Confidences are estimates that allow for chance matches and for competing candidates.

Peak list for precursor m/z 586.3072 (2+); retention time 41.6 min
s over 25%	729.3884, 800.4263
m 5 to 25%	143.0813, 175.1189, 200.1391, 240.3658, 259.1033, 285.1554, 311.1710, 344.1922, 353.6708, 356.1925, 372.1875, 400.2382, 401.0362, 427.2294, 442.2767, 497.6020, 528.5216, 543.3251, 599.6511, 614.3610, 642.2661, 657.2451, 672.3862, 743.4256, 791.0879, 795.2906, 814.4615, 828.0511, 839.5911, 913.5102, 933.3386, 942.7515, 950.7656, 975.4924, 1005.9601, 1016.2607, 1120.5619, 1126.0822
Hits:
1. GSNIADATPVAR | high, 99%
Mods: none | Elemental formula: C48H82N16O18 | Precursor mass error: +0.5 ppm | Explained intensity: 54% | Bond coverage: 7 of 11 | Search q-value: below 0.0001 | Source protein: Intraflagellar transport protein 57 (IFT57, Q2XQY7) | Precursor neutral mass: 1170.600 Da
Labelled peaks:
mz,ion
800.4263,y8
729.3884,y7
614.3610,y6
543.3251,y5
344.1922,a4
442.2767,y4
913.5102,y9
259.1033,b3
372.1875,b4
356.1925,y7-18^2
175.1189,y1

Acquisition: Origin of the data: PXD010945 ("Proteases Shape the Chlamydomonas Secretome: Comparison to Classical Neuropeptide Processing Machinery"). Organism of origin: Chlamydomonas reinhardtii. Recorded for this sample: material: soluble secretome of mating gametes; extract: SDS-PAGE gel slice, tryptic digest. Enzyme: trypsin. Mass spectrometer: Orbitrap Fusion.